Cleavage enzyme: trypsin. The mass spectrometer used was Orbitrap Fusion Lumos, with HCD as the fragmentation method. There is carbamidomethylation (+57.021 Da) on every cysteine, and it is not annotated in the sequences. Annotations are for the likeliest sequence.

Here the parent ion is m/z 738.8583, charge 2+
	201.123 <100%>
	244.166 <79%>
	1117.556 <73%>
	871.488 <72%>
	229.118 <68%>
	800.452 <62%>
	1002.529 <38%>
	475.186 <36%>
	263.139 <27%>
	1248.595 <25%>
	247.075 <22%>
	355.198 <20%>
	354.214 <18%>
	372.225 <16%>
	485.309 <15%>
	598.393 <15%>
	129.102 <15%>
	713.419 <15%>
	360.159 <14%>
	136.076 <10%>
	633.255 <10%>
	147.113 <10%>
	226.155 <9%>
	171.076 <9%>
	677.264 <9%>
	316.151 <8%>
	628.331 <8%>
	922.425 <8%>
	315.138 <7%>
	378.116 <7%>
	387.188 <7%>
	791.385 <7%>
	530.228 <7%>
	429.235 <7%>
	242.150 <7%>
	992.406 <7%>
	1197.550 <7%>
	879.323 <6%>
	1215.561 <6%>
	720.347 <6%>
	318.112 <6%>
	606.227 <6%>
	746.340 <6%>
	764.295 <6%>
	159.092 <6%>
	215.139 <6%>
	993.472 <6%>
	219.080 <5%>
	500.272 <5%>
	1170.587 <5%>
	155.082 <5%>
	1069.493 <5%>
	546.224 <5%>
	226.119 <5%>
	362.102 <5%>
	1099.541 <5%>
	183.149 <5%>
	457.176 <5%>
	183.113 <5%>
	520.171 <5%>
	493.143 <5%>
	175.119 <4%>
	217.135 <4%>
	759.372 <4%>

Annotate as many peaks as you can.
147.113 -> y1+ +K | 244.166 -> y2+ +P | 372.225 -> y3+ +Q | 485.309 -> y4+ +L | 598.393 -> y5+ +I | 713.419 -> y6+ +D | 800.452 -> y7+ +S | 871.488 -> y8+ +A | 1002.529 -> y9+ +M | 1117.556 -> y10+ +D | 1248.595 -> y11+ +M | 229.118 -> b2+ +DL | 360.159 -> b3+ +M | 475.186 -> b4+ +D | 606.227 -> b5+ +M | 677.264 -> b6+ +A | 764.295 -> b7+ +S | 879.323 -> b8+ +D | 992.406 -> b9+ +I | 129.102 -> y1-H2O+ | 226.155 -> y2-H2O+ | 354.214 -> y3-H2O+ | 355.198 -> y3-NH3+ | 1099.541 -> y10-H2O+ | 457.176 -> b4-H2O+ | 201.123 -> a2+ | 219.080 -> int MD-CO | 226.119 -> int QP | 242.150 -> int LQ | 247.075 -> int MD | 316.151 -> int SDI | 318.112 -> int DMA | 378.116 -> int MDM | 387.188 -> int ASDI | 429.235 -> int SDIL

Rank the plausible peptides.
DLMDMASDILQPK
ID confidence: confident

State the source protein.
Delta(3,5)-Delta(2,4)-dienoyl-CoA isomerase, mitochondrial (ECH1, Q13011), residues 119 to 131.

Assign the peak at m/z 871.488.
That peak, m/z 871.488, is y8+: the last 8 residues (ASDILQPK), charge 1+.

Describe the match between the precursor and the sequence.
The m/z should be 738.8573 in theory, so the error is +1.4 ppm.